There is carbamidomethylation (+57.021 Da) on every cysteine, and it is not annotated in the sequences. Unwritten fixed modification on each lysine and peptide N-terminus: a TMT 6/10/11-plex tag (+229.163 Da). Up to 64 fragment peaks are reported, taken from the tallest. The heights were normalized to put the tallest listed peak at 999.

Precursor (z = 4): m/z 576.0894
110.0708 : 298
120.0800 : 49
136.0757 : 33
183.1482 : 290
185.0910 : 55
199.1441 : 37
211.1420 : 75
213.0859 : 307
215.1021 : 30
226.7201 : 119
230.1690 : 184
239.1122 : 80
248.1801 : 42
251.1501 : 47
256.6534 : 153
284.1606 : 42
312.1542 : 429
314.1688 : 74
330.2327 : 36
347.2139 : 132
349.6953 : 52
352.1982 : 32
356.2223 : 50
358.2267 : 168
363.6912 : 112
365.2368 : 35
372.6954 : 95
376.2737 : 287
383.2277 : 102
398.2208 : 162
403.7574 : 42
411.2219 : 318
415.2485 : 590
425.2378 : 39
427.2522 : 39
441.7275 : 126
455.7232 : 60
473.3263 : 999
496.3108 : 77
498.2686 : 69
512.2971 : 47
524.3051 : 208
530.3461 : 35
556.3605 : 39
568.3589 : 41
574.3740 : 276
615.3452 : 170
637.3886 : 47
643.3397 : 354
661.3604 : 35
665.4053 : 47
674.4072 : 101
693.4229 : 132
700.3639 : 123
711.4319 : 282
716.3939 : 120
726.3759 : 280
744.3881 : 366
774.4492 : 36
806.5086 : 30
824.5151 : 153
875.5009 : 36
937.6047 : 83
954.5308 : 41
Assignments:
376.2737 → y1 +K
473.3263 → y2 +P
574.3740 → y3 +T
711.4319 → y4 +H
356.2223 → y4++
824.5151 → y5 +I
937.6047 → y6 +I
674.4072 → y10++
358.2267 → b1 +Q
415.2485 → b2 +G
512.2971 → b3 +P
643.3397 → b4 +M
744.3881 → b5 +T
954.5308 → b7 +PL
556.3605 → y3-H2O
693.4229 → y4-H2O
347.2139 → y4-H2O++
806.5086 → y5-H2O
403.7574 → y5-H2O++
665.4053 → y10-H2O++
398.2208 → b2-NH3
726.3759 → b5-H2O
330.2327 → a1
615.3452 → a4
716.3939 → a5
183.1482 → PL-CO internal
185.0910 → PD-CO internal
199.1441 → VV internal
211.1420 → PL internal
213.0859 → PD internal
215.1021 → DV internal
239.1122 → HT internal
251.1501 → IH internal
312.1542 → PDV internal
314.1688 → DVV internal
352.1982 → IHT internal
411.2219 → PDVV internal
425.2378 → LPDV internal
427.2522 → DVVI internal
524.3051 → PDVVI internal
637.3886 → PDVVII internal
110.0708 → Imm-H
230.1690 → intact tag
Possible sequences: {"QGPMTPLPDVVIIHTPK": "99%"}
Modified residues: only the fixed ones
Calculated mass: 2300.3332 Da
Matched intensity: 84%
Bonds covered: 12 of 16
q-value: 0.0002
Measured neutral mass: 2300.328 Da

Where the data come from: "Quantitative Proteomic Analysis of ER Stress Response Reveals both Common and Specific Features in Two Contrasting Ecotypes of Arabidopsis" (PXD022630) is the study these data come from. The biological source of the sample is Arabidopsis thaliana. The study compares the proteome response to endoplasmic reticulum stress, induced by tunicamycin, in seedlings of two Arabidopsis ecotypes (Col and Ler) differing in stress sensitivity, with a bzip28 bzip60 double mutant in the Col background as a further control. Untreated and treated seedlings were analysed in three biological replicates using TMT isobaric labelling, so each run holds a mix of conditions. Conditions of this sample: material: whole seedlings. Proteins were subjected to digestion with trypsin. Spectra from Q Exactive, fragmentation method HCD.